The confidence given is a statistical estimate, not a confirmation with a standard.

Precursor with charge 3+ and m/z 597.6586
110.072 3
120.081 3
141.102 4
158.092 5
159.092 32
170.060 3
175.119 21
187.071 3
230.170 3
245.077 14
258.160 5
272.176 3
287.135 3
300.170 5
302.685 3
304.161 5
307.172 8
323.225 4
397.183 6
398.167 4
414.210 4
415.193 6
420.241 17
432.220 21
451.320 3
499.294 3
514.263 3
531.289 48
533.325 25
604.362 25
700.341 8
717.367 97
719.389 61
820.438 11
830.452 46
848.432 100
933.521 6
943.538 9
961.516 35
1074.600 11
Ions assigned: 175.119 y1, 304.161 y2, 432.220 y3, 531.289 y4, 717.367 y5, 830.452 y6, 943.538 y7, 420.241 b1, 533.325 b2, 604.362 b3, 719.389 b4, 848.432 b5, 961.516 b6, 1074.600 b7, 158.092 y1-NH3, 287.135 y2-NH3, 414.210 y3-H2O, 415.193 y3-NH3, 514.263 y4-NH3, 700.341 y5-NH3, 820.438 a5, 933.521 a6, 187.071 int(AD), 245.077 int(DE), 272.176 int(LW-CO), 300.170 int(LW), 159.092 imm W
ID: (+304.21)-DLADELLWVQER (0.99)
Calculated mass: 1789.9535 Da; Precursor error: +0.3 ppm; Intensity explained: 92%; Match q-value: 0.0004; Organism: Python bivittatus; Neutral mass: 1789.954 Da; Residues the ladder does not order: none

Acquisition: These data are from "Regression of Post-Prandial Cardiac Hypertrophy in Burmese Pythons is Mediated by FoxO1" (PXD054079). The biological material was derived from Python bivittatus. Conditions of this sample: material: heart ventricle tissue; mixed: pooled feeding timepoints (TMT multiplex). Proteins were cut into peptides with trypsin. Instrument used: Q Exactive HF-X. Charge deconvolution was applied to those fragments whose charge was readable.